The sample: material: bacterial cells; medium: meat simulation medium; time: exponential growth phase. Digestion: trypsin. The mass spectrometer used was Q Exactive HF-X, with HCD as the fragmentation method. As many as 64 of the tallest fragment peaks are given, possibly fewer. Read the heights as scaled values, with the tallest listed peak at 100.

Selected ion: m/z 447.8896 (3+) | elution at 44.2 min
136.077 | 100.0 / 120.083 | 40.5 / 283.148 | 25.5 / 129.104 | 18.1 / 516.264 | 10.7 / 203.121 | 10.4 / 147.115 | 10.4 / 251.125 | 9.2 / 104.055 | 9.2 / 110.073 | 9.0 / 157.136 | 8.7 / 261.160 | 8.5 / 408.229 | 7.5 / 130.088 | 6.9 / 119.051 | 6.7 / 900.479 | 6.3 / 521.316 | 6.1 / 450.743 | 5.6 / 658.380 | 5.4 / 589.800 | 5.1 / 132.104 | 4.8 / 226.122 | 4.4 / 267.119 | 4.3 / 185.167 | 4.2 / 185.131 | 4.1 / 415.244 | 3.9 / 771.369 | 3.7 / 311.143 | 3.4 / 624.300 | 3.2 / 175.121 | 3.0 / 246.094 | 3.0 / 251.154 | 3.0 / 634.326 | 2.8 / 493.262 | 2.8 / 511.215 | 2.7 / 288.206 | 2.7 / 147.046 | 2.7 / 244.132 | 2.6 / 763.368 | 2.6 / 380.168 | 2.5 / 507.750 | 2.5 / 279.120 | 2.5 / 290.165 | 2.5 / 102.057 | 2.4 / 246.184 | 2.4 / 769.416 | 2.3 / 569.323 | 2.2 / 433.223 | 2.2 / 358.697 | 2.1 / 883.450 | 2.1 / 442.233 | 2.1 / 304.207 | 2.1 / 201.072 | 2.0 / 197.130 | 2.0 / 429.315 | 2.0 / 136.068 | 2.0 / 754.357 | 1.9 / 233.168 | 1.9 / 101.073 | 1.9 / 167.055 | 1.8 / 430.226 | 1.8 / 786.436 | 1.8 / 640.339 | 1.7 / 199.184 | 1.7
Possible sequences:
#1 YFMNQHLFNK [0.99]
Precursor error: +10.0 ppm | Neutral mass: 1340.647 Da
Identified fragments: 101.07 [imm(Q)], 104.06 [imm(M)], 110.07 [imm(H)], 120.08 [imm(F)], 129.10 [y1-H2O], 130.09 [y1-NH3], 136.08 [imm(Y)], 147.12 [y1], 244.13 [y2-NH3], 246.09 [internal MN], 251.13 [internal FM-CO], 251.15 [internal HL], 261.16 [y2], 279.12 [internal FM], 283.15 [a2], 311.14 [b2], 408.23 [y3], 442.23 [y7-NH3^2+], 450.74 [y7^2+], 507.75 [y8-NH3^2+], 511.22 [internal MNQH], 516.26 [y8^2+], 521.32 [y4], 589.80 [y9^2+], 658.38 [y5], 769.42 [y6-NH3], 786.44 [y6], 883.45 [y7-NH3], 900.48 [y7]